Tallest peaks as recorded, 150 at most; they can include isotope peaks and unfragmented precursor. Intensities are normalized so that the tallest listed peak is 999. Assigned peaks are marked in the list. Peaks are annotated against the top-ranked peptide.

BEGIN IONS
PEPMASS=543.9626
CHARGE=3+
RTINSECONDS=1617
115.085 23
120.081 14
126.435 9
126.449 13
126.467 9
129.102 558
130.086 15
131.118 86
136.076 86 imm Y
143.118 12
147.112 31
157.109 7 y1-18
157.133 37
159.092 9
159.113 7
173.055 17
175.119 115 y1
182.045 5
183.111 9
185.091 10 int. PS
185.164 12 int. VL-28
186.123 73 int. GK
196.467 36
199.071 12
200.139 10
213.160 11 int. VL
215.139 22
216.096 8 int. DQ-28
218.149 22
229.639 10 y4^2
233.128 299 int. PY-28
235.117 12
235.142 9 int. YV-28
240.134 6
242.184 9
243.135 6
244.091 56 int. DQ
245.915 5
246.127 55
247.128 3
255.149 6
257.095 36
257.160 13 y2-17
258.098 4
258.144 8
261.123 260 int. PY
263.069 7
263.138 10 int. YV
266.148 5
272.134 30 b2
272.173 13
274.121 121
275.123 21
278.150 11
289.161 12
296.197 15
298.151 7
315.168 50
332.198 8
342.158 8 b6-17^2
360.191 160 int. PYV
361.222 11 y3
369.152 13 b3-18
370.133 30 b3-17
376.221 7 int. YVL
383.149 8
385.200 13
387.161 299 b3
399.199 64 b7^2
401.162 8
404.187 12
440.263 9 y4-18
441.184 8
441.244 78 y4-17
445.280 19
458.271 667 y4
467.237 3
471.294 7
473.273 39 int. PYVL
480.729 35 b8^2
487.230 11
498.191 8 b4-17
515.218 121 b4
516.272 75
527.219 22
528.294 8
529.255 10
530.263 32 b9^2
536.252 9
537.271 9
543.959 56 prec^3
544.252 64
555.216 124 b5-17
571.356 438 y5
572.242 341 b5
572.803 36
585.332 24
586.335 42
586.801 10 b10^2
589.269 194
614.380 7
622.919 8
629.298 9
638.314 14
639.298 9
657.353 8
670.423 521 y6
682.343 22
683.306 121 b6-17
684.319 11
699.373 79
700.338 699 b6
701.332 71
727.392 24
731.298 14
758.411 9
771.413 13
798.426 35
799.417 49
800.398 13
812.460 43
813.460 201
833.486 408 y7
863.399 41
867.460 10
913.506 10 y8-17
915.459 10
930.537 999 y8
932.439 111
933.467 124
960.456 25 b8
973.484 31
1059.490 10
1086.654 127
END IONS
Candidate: RDDQGKPYVLPSVR
Posterior probability: 99%
Molecular formula: C71H116N22O22
Monoisotopic mass: 1628.8635 Da
Bond coverage: 11 of 13
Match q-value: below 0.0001
Protein match: Aspartate aminotransferase (SMACR_08142, A0A8S8ZH96)
Location: 71-84
Observed mass: 1628.866 Da
Termini: one end was not made by the enzyme
Residues whose order the peaks leave open: R1-D2, S12-V13

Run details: Organism(s): Sordaria macrospora. Cleaved with trypsin.